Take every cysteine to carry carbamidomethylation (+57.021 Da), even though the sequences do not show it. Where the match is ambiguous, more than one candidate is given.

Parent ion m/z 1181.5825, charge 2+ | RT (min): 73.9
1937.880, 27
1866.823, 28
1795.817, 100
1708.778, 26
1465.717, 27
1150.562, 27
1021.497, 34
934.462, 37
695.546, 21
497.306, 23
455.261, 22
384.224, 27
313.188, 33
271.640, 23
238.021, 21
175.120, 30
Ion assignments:
- y1+, 175.120
- b4+, 313.188
- b6+, 497.306
- y8+, 934.462
- y9+, 1021.497
Top hit: ALAGLAASGDADSLQSPEGEALYR 60%
Neutral mass: 2361.150 Da

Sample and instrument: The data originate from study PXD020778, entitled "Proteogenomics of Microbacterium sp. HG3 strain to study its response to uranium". Species sampled: Microbacterium sp. The sample: strain: HG3. Proteolysis was carried out with trypsin. Instrument used: Q Exactive HF.